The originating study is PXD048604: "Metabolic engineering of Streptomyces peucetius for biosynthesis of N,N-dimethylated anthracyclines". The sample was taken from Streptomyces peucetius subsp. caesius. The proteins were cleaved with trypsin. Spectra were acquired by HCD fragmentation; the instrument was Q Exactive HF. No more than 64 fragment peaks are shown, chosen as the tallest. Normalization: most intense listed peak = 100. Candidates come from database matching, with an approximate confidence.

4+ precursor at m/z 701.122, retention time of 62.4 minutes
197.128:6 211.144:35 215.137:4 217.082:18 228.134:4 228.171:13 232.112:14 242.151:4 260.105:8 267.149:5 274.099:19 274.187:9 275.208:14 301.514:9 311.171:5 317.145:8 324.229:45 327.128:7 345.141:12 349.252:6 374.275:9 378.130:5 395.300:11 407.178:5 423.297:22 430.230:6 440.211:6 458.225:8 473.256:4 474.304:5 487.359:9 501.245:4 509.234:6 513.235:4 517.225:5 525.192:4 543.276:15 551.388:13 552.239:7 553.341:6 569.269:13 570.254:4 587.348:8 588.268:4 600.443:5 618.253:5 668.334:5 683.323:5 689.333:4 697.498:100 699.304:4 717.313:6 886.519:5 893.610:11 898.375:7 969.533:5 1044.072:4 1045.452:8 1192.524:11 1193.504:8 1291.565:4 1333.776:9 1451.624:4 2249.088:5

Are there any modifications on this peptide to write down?
Yes, this peptide has carbamidomethylation on C6.

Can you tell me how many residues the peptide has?
Residue count: 26.

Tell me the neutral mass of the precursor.
Applying (m/z − 1.00728) × 4 yields 2800.459 Da.

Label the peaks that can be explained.
mz,ion
275.208,y2 +KK
374.275,y3 +V
487.359,y4 +I
600.443,y5 +L
697.498,y6 +P
349.252,y6++
893.610,y8 +PV
1333.776,y13
969.533,y18++
217.082,b2 +SE
274.099,b3 +G
345.141,b4 +A
458.225,b5 +L
618.253,b6 +C(cam)
717.313,b7 +V
327.128,b4-H2O
440.211,b5-H2O
699.304,b7-H2O
1451.624,b13-NH3
317.145,a4
430.230,a5
197.128,internal PV
211.144,internal PL
228.171,internal VK
232.112,internal C(cam)V-CO
242.151,internal GAL
260.105,internal C(cam)V
311.171,internal NPV
324.229,internal PLI
378.130,internal FDD
423.297,internal VPLI
509.234,internal VFFD
551.388,internal PLIVK

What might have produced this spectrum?
SEGALC(cam)VFFDDVKGPDGNPVPLIVKK (almost certain, 99%)